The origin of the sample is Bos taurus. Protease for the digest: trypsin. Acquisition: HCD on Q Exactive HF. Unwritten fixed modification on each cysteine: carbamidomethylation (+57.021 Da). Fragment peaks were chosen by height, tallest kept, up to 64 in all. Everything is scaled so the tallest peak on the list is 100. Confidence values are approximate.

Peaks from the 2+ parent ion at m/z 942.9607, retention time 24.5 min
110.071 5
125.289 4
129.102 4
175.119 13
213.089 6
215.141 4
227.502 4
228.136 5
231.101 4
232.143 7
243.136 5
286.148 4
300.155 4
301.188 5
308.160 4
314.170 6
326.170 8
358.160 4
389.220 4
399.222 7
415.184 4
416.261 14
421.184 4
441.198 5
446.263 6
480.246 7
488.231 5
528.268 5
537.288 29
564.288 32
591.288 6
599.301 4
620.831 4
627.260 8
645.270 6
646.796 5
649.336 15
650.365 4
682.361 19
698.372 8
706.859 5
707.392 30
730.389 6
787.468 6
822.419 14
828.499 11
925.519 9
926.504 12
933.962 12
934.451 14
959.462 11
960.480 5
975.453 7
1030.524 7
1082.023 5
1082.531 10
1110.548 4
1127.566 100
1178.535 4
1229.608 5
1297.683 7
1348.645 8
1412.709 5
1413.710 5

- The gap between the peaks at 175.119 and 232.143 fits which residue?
  Observed 57.024, residue mass 57.021, matched to glycine (G).

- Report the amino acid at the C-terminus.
  Arginine, symbol R.

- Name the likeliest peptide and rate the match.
  1. ETLEDGLPAHDGLPAHGR (0.99)

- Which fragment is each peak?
  y11: 1127.566
y11(2+): 564.288
y7: 707.392
y5: 537.288
y13(2+): 649.336
y8: 822.419
precursor-17(2+): 934.451
y1: 175.119
precursor-18(2+): 933.962
y9: 959.462
b3-18: 326.170
b13: 1348.645
b6-18: 627.260
y10: 1030.524
y2: 232.143
y9(2+): 480.246
y13: 1297.683
b2-18: 213.089
b6: 645.270
PAHDGL internal: 591.288
LE internal: 243.136
imm(H): 110.071
y14 13C: 1413.710
y14: 1412.709
y14(2+): 706.859
PAHD internal: 421.184
y11-17: 1110.548
b11: 1178.535
b2: 231.101
y6: 650.365
y12(2+): 620.831
LED internal: 358.160
LEDG internal: 415.184